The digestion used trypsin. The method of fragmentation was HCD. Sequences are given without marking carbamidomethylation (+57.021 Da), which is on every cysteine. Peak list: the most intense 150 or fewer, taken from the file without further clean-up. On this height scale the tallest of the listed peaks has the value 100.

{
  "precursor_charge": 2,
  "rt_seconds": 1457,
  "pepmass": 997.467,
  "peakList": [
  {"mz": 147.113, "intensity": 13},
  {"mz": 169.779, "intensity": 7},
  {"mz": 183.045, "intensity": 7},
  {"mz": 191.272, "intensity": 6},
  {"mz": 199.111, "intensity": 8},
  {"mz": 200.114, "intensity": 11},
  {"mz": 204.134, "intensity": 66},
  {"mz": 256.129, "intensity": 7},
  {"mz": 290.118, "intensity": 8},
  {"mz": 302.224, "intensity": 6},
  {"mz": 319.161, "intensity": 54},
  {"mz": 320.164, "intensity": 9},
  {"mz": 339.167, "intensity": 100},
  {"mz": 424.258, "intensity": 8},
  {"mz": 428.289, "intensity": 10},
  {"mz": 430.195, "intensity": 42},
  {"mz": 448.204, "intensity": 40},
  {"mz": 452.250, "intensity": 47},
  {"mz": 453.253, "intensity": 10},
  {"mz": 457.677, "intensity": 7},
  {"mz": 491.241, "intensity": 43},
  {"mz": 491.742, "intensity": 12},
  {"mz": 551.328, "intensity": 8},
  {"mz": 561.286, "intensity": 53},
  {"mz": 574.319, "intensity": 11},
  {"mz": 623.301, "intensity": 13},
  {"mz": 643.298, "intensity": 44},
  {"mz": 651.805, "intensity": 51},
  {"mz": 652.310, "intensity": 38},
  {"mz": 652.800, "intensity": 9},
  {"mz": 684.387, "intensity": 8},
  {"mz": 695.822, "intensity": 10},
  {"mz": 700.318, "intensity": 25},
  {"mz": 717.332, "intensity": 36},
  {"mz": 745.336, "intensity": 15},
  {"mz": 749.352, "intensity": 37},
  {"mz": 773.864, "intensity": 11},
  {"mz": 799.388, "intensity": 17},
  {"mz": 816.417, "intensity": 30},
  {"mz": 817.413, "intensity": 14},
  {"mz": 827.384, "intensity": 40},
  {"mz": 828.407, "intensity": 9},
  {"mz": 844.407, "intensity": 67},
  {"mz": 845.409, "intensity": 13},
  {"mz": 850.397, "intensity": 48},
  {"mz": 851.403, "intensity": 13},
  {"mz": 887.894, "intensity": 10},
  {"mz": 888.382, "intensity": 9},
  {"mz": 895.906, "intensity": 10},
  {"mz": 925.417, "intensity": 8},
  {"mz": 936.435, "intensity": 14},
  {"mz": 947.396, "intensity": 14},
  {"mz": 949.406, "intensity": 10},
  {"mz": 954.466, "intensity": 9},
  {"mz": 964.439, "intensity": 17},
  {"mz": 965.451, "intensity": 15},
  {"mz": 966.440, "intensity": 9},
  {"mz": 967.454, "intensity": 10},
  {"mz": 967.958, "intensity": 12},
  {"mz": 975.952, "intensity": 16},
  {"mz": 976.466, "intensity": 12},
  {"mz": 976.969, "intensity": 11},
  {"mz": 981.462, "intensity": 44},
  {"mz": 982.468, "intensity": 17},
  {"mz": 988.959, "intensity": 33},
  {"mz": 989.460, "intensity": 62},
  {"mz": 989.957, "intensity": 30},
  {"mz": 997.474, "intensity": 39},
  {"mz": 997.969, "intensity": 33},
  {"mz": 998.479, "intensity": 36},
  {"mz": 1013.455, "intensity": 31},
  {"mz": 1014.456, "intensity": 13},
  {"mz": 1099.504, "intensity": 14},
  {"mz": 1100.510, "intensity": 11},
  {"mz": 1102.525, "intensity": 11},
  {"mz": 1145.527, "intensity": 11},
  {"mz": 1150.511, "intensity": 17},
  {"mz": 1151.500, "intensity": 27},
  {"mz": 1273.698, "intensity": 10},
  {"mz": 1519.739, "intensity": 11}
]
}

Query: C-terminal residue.
K, that is, lysine.

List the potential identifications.
* [Carbamyl]-RGQTCVVHYTGMLEDGK - 0.99

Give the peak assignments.
147.113,y1
200.114,b1
204.134,y2
290.118,internal TGM
319.161,y3
320.164,y3 isotope
430.195,y4-H2O
448.204,y4
491.241,b8++
491.742,b8++ isotope
561.286,y5
623.301,b10++
643.298,b11-NH3++
651.805,b11++
652.310,b11++ isotope
717.332,b12++
745.336,b6
749.352,y7
773.864,b13++
816.417,a7
827.384,b7-NH3
844.407,b7
845.409,b7 isotope
850.397,y8
851.403,y8 isotope
895.906,b15++
964.439,b8-NH3
981.462,b8
982.468,b8 isotope
988.959,precursor-NH3++
989.460,precursor-NH3++ isotope
989.957,precursor-NH3++ 2nd isotope
1013.455,y9
1014.456,y9 isotope
1150.511,y10

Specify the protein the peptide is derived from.
Peptidyl-prolyl cis-trans isomerase FKBP1A (FKBP1A, P62942), residues 19 to 35.